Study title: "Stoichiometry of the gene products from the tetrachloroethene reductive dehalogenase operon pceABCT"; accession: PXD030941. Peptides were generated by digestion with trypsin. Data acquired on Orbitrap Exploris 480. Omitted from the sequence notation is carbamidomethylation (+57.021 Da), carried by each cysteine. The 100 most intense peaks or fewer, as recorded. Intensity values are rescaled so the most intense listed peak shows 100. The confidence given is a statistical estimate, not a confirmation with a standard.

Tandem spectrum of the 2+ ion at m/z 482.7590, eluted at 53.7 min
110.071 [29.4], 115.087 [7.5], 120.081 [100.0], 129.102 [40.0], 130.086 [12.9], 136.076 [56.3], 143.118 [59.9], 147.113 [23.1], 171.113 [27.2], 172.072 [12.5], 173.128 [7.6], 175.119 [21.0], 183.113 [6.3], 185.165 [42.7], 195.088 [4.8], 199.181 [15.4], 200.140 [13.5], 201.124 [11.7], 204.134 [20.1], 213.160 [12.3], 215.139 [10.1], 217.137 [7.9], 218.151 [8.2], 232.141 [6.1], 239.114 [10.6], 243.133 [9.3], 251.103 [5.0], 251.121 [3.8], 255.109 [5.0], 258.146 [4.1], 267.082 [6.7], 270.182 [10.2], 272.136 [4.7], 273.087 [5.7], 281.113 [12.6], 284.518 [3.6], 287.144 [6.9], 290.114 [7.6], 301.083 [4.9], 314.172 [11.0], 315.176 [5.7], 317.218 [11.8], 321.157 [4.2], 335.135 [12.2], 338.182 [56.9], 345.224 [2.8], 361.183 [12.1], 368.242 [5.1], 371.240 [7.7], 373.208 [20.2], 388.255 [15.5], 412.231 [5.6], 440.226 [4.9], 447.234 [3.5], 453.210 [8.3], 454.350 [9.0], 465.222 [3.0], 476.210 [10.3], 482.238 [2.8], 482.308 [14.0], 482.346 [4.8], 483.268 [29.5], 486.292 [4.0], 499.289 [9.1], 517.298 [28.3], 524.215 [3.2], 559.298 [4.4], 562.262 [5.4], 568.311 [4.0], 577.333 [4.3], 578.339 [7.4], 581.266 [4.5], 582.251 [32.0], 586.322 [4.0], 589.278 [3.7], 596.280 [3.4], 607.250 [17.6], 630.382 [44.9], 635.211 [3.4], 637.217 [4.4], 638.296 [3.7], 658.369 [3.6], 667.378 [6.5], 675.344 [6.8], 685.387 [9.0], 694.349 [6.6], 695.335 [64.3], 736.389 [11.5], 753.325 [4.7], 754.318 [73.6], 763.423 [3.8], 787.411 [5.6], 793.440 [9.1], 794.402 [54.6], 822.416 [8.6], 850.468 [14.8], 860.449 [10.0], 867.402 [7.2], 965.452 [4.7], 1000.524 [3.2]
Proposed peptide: NGYLEALGK
Estimated probability: 99%
Could also be: none close
Mods: none
Precursor error: +0.9 ppm
Matched intensity: 22%
Bonds covered: 8 of 8
Fragment matches: y1-H2O at 129.102; y1-NH3 at 130.086; Imm-Y at 136.076; y1 at 147.113; b2 at 172.072; y2 at 204.134; y3 at 317.218; b3 at 335.135; y4 at 388.255; y5-H2O at 499.289; y5 at 517.298; y6 at 630.382; y7 at 793.440; y8 at 850.468